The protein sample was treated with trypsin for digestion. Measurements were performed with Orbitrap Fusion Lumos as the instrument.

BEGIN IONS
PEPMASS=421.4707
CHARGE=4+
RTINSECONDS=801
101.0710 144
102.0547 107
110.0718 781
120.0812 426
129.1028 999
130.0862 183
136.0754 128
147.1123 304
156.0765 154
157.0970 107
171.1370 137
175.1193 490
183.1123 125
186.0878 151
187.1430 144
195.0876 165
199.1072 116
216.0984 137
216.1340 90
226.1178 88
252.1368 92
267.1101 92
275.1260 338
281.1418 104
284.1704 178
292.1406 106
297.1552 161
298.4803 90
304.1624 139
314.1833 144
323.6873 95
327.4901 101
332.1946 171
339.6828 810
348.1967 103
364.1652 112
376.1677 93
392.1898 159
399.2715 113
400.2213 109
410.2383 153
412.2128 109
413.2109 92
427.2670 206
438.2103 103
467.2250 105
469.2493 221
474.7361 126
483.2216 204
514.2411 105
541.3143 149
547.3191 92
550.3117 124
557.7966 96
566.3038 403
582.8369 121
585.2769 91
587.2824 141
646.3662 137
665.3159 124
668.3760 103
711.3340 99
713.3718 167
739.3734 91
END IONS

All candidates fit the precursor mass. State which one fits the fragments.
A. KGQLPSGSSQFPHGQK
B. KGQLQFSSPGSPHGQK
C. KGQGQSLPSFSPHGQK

Answer: A

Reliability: 99%
Peak assignments: 101.0710 imm. Q | 110.0718 imm. H | 120.0812 imm. F | 129.1028 y1-18 | 130.0862 y1-17 | 147.1123 y1 | 292.1406 int. PHG | 297.1552 b3-17 | 314.1833 b3 | 332.1946 y3 | 399.2715 a4 | 410.2383 b4-17 | 413.2109 b9-17^2 | 427.2670 b4 | 469.2493 y4 | 566.3038 y5 | 668.3760 b7 | 713.3718 y6